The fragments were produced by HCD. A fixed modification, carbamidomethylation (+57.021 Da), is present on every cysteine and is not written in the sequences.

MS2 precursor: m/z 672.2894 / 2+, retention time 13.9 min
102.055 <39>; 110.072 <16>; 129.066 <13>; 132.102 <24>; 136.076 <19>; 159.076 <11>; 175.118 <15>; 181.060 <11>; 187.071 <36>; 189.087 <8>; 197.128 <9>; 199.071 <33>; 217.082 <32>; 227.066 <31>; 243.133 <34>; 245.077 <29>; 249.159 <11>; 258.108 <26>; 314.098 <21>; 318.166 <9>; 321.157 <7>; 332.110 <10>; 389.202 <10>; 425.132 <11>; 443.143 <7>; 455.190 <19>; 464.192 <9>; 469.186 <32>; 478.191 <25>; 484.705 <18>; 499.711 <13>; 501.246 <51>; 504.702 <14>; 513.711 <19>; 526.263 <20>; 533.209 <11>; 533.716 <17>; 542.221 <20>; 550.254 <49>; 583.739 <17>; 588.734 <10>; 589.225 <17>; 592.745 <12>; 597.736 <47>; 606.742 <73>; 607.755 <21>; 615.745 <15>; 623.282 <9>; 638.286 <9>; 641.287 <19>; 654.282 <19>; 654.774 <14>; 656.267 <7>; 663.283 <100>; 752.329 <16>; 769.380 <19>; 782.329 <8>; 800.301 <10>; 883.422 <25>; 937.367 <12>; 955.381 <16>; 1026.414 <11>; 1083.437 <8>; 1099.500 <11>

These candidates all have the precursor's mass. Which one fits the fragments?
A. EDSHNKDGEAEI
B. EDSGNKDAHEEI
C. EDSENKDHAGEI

Best fit: C
Matches (b and y ions) = 8 for A, 8 for B and 18 for C.

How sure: near certain, 99%
Annotated peaks:
663.283	parent-H2O^2
606.742	b11^2
550.254	y10^2
597.736	b11-H2O^2
102.055	a1
187.071	int(GE)
243.133	y2-H2O
469.186	b8-H2O^2
217.082	a2
227.066	b2-H2O
245.077	b2
258.108	int(AGE)
883.422	y8
478.191	b8^2
132.102	y1
314.098	b3-H2O
542.221	b10^2
526.263	y5
641.287	y6
769.380	y7
513.711	b9^2
955.381	b8
110.072	H immonium
504.702	b9-H2O^2
129.066	int(AG)
937.367	b8-H2O
1099.500	y10
533.209	b10-H2O^2
1026.414	b9
159.076	int(GE-CO)
389.202	y4
332.110	b3
800.301	b7-H2O
623.282	y6-H2O
318.166	y3
1083.437	b10
443.143	b4-H2O